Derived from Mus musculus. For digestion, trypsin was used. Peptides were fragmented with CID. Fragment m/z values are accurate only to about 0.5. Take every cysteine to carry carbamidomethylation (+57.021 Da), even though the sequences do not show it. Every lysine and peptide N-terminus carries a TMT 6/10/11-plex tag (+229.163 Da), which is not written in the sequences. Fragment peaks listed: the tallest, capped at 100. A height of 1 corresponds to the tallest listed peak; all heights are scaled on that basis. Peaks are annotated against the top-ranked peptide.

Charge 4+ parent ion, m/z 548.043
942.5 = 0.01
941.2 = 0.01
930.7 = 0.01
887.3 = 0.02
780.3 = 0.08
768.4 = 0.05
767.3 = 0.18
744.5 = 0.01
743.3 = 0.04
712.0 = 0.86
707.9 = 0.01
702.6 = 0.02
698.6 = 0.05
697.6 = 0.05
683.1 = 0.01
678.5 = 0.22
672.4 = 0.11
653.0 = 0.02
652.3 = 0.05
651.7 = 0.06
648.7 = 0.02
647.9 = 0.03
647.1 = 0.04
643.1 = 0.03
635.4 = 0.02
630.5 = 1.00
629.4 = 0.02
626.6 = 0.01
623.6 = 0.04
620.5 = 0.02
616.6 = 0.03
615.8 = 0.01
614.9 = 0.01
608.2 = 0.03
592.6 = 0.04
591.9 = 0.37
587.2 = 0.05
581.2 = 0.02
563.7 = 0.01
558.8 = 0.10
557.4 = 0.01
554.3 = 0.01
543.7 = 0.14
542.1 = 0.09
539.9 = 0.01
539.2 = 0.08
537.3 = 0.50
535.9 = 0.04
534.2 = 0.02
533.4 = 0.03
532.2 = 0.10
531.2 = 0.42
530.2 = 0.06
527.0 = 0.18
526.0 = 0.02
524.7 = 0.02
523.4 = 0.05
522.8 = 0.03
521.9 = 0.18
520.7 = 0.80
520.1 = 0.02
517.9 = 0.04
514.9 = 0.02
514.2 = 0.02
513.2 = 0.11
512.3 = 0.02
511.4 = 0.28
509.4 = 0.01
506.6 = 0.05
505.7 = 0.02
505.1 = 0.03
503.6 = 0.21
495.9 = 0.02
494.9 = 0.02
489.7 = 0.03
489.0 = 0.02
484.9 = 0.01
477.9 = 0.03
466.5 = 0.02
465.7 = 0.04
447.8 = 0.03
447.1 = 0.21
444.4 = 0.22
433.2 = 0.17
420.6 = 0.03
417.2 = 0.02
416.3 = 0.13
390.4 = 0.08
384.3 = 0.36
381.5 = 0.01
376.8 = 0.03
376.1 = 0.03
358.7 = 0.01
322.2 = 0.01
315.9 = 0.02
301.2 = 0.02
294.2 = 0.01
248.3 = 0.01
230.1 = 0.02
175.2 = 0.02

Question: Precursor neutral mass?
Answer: Multiplying (m/z − 1.00728) by 4 gives a neutral mass of 2188.143 Da.

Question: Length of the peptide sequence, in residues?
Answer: 14 amino acid residues.

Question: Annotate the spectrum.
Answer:
y3	416.3
y4	531.2
y6	767.3
y6^2	384.3
y7^2	465.7
y8^2	558.8
y12^3	511.4
b4^2	444.4
b6^2	537.3
b8^2	712.0
b9^2	780.3
b9^3	520.7
b11^3	591.9
b13^3	672.4
y4-H2O	513.2
p-H2O^4	543.7
y3 M+1	417.2
y4-H2O M+1	514.2
y4 M+1	532.2
y6 M+1	768.4

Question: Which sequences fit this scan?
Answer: KANDGEWYHVDIQR (near certain)